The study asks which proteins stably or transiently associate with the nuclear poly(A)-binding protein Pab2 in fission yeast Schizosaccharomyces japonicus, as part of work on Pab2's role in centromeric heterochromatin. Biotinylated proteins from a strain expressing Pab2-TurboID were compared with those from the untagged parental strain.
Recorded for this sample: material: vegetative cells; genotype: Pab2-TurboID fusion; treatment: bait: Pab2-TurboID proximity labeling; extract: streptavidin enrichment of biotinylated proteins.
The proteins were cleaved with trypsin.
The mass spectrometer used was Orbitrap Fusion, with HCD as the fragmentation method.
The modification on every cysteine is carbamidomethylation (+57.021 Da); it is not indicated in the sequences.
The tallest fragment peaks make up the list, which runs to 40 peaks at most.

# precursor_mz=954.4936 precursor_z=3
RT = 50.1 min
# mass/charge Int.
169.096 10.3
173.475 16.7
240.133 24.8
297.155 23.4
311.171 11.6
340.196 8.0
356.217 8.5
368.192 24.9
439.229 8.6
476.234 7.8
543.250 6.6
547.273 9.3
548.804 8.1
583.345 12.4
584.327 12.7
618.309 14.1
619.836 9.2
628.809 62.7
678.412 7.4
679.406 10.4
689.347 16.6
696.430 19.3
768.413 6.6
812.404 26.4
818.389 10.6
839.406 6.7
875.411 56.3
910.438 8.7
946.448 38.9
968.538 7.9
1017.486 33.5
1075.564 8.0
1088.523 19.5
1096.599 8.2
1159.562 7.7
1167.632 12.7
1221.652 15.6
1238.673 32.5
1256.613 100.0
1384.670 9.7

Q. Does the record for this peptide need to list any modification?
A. No reportable modification.

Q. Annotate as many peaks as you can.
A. 169.10 -> internal-AP, 240.13 -> internal-AAP, 297.16 -> internal-PAAG, 311.17 -> internal-AAAP, 356.22 -> b3, 368.19 -> internal-PAAGA, 439.23 -> internal-PAAAAG, 476.23 -> y4, 547.27 -> y5, 583.35 -> b5, 618.31 -> y6, 628.81 -> y14(2+), 678.41 -> b6-H2O, 679.41 -> b6-NH3, 689.35 -> y7, 696.43 -> b6, 812.40 -> y19(2+), 818.39 -> y8, 839.41 -> y20-NH3(2+), 875.41 -> y9, 910.44 -> y22-NH3(2+), 946.45 -> y10, 968.54 -> b10, 1017.49 -> y11, 1088.52 -> y12, 1096.60 -> b12, 1159.56 -> y13, 1167.63 -> b13, 1221.65 -> b14-NH3, 1238.67 -> b14, 1256.61 -> y14, 1384.67 -> y16

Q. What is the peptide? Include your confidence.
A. ELLLNIGSGAGAAAPAAGAPAAAAGEAAAEEAK
Match probability: 99%
Alternative assignments: none found